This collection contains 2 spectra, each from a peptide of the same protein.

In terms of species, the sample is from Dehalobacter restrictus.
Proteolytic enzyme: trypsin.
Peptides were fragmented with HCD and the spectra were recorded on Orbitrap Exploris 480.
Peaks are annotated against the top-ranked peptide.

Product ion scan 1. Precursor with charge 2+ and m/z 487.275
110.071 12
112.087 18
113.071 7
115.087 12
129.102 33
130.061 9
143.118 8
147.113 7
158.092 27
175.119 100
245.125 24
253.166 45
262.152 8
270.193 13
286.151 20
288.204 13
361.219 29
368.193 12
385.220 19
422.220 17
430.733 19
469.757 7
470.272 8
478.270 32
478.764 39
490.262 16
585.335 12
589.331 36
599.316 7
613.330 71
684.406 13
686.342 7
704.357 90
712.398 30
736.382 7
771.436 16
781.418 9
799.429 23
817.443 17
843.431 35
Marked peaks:
175.119  y1
262.152  y2
361.219  y3
490.262  y4
589.331  y5
704.357  y6
430.733  y7 2+
270.193  b2
385.220  b3
613.330  b5
712.398  b6
799.429  b7
158.092  y1-NH3
245.125  y2-NH3
686.342  y6-H2O
843.431  y7-NH3
422.220  y7-NH3 2+
253.166  b2-NH3
368.193  b3-NH3
781.418  b7-H2O
585.335  a5
684.406  a6
771.436  a7
478.270  precursor-H2O 2+
478.764  precursor-NH3 2+
112.087  imm(R-NH3)
Proposed sequence: IRDVEVSR
Chance of being right: 0.99

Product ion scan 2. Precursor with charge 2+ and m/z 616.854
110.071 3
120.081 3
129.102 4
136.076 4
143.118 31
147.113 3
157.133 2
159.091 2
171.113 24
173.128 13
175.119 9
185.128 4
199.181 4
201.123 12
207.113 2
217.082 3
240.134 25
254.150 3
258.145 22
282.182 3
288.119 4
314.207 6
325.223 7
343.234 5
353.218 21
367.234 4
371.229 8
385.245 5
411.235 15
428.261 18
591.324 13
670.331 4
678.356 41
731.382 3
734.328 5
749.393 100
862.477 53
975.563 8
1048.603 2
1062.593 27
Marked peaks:
175.119  y1
428.261  y4
591.324  y5
678.356  y6
749.393  y7
862.477  y8
975.563  y9
1062.593  y10
171.113  b2
258.145  b3
371.229  b4
411.235  y4-NH3
731.382  y7-H2O
240.134  b3-H2O
353.218  b4-H2O
143.118  a2
343.234  a4
157.133  int IA-CO
173.128  int SL-CO
185.128  int IA
201.123  int SL
254.150  int PGV
314.207  int SLI
385.245  int SLIA
136.076  imm(Y)
Proposed sequence: AVSLIASYPGVR
Chance of being right: 0.99

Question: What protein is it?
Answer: Cytidylate kinase (cmk, A0A857DJ83).

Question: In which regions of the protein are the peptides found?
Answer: IRDVEVSR (93-100), AVSLIASYPGVR (101-112).

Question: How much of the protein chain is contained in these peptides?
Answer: 20 of the 225 residues, or 9%.